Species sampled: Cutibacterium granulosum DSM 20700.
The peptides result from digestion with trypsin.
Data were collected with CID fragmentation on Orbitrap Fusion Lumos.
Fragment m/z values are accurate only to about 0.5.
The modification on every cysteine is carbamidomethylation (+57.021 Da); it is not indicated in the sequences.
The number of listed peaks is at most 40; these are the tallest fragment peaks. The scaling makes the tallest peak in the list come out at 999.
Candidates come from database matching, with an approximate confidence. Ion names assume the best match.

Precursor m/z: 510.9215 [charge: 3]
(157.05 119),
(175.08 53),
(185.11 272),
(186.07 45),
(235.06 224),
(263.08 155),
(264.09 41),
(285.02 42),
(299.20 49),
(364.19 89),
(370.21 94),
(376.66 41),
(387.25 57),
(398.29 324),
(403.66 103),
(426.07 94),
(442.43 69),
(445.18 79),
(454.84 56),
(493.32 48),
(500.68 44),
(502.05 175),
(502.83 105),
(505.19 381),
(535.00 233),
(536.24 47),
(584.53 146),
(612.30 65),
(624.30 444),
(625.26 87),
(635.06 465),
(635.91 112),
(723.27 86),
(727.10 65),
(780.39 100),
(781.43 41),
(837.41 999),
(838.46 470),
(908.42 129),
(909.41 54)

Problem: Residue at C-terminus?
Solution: Arginine, R.

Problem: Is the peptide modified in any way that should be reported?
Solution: No, nothing to report.

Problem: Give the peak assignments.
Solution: 175.08 = y1; 376.66 = y7++; 442.43 = y8++; 535.00 = y10++; 584.53 = y11++; 635.06 = y12++; 263.08 = b2; 364.19 = b3; 426.07 = b8++; 157.05 = y1-H2O; 445.18 = b4-H2O; 235.06 = a2; 505.19 = prec-H2O+++

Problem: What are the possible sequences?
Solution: DFTVNAMALHAANR [0.99]

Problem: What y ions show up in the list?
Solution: y1, y7, y8, y10, y11 and y12.